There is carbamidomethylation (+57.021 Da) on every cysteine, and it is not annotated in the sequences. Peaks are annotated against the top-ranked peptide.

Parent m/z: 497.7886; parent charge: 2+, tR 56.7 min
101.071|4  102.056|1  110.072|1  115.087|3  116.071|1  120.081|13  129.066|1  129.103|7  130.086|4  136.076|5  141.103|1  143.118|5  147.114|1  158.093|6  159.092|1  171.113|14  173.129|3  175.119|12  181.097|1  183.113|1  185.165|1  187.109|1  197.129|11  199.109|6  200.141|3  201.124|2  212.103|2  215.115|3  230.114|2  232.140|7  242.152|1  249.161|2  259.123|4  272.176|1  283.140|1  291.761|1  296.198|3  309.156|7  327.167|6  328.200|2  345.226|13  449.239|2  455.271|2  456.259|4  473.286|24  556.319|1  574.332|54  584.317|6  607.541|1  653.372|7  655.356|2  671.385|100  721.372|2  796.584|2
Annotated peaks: 101.071 [imm Q]; 143.118 [internal LG-CO]; 158.093 [y1-NH3]; 171.113 [internal LG]; 175.119 [y1]; 181.097 [internal PT-H2O]; 197.129 [a2]; 199.109 [internal PT]; 212.103 [internal TQ-H2O]; 215.115 [y2-NH3]; 230.114 [internal TQ]; 232.140 [y2]; 242.152 [internal QL]; 296.198 [a3]; 309.156 [internal PTQ-H2O]; 327.167 [internal PTQ]; 328.200 [y3-NH3]; 345.226 [y3]; 455.271 [y4-H2O]; 456.259 [y4-NH3]; 473.286 [y4]; 556.319 [y5-H2O]; 574.332 [y5]; 653.372 [y6-H2O]; 671.385 [y6]
Best hit: (pyro)-QLVPTQLGR (confidence 99%)
Formula: C44H75N13O13
Precursor mass error: +1.9 ppm
Matched intensity: 80%
Backbone bonds with an ion: 6 of 8
Precursor neutral mass: 993.563 Da
Order not fixed by the main ion series: Q1-V3

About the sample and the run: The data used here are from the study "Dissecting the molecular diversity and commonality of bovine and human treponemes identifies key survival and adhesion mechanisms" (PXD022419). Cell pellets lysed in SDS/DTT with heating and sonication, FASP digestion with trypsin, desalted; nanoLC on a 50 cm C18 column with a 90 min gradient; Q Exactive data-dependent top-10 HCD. Recorded for this sample: material: cell pellet. Cleavage enzyme: trypsin. The measurements were made on Q Exactive.